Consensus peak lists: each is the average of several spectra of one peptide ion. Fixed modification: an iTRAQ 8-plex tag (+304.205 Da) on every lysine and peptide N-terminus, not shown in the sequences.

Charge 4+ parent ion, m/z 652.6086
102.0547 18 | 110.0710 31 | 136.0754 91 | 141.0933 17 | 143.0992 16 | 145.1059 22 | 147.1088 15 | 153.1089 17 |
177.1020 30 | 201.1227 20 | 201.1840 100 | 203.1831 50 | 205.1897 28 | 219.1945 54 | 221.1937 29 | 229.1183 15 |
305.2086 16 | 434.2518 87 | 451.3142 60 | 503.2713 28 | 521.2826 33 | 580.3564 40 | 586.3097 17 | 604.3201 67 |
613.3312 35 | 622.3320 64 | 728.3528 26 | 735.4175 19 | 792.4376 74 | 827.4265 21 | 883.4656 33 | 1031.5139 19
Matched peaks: 451.3142 y_1 +K, 580.3564 y_2 +E, 434.2518 b_1 +E, 521.2826 b_2 +S, 622.3320 b_3 +T, 735.4175 b_4 +L, 792.4376 b_5 +G, 883.4656 b_13++, 503.2713 b_2-H2O, 604.3201 b_3-H2O, 201.1227 int DL-CO, 229.1183 int DL, 102.0547 E immonium, 136.0754 Y immonium, 305.2086 intact tag
Best hit: ESTLGFVDLLRDDYVEK
Match confidence: 0.99
Theoretical neutral mass: 2606.4053 Da | Matched intensity: 56% | Order taken from the database: F6-D13, Y14-V15

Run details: Taxonomy: Arabidopsis thaliana. Dissociation method: HCD.